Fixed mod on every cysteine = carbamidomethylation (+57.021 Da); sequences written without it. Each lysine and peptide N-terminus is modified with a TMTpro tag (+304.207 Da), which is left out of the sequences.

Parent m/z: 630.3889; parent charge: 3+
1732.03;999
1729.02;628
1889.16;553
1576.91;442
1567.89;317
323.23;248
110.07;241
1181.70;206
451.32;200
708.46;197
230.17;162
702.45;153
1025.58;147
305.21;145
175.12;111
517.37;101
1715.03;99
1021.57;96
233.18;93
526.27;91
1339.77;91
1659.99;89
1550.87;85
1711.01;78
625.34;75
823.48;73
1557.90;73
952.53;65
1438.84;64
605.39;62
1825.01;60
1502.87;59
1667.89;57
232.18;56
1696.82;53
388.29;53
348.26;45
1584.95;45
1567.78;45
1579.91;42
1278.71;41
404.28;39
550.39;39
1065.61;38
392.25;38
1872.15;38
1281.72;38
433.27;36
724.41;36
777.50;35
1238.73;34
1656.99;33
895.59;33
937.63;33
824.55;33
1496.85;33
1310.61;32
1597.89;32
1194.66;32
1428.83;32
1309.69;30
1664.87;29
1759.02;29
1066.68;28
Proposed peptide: SKIEDGTVK (confident, 99%)
Intensity explained: 25%
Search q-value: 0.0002
Measured neutral mass: 1888.145 Da
Order taken from the database: none
Annotation: intact tag = 305.21, b1 = 392.25, y1 = 451.32, y2 = 550.39, y4 = 708.46, y5 = 823.48, b2 = 824.55, b3 = 937.63, y6 = 952.53, y7 = 1065.61, b4 = 1066.68, b5 = 1181.70, b6 = 1238.73, b7 = 1339.77, b8 = 1438.84, prec = 1889.16

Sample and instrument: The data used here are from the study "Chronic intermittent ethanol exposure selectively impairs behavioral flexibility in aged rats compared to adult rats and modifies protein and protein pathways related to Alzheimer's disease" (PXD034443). The specimen is from Rattus norvegicus. Sample conditions: material: hippocampus; time: aged (70 weeks old at start); tmt mix: ethanol gavage and water gavage rats; fraction: 6. The proteins were cleaved with trypsin. Mass spectrometer used: Q Exactive HF.